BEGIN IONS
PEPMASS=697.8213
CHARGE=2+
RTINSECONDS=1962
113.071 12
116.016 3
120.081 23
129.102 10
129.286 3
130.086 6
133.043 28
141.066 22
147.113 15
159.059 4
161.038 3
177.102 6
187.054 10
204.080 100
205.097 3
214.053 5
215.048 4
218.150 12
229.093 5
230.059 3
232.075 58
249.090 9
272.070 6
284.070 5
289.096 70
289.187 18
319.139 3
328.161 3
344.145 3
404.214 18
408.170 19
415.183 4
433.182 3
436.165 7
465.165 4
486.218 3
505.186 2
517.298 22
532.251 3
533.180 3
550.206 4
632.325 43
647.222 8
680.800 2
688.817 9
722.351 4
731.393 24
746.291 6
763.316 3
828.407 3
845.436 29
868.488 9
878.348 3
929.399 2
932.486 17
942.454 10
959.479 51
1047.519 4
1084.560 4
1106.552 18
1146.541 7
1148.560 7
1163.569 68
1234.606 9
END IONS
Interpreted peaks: {"120.081": "immonium F", "129.102": "y1-H2O", "130.086": "y1-NH3", "133.043": "a1", "147.113": "y1", "177.102": "internal-GF-CO", "204.080": "a2", "205.097": "internal-GF", "218.150": "y2", "229.093": "internal-NN", "232.075": "b2", "289.096": "b3", "289.187": "y3", "319.139": "internal-GFN", "328.161": "internal-NNV", "344.145": "internal-DLD", "404.214": "y4", "408.170": "a4", "415.183": "internal-DLDA", "433.182": "internal-GFNN", "436.165": "b4", "517.298": "y5", "533.180": "b5-NH3", "550.206": "b5", "632.325": "y6", "647.222": "b6-NH3", "688.817": "parent-H2O++", "731.393": "y7", "746.291": "b7-NH3", "763.316": "b7", "828.407": "y8-NH3", "845.436": "y8", "878.348": "b8", "942.454": "y9-NH3", "959.479": "y9", "1106.552": "y10", "1146.541": "y11-NH3", "1163.569": "y11", "1234.606": "y12"}
ID: C[Carbamidomethyl]AGFNNVDLDAAK (very high, 99%)
Mods: carbamidomethylation on C1
Formula: C58H91N17O21S
Error: -1.1 ppm
Matched intensity: 83%
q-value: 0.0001
Observed mass: 1393.628 Da

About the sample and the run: Digested with trypsin. The mass spectrometer used was Orbitrap Exploris 480, with HCD as the fragmentation method.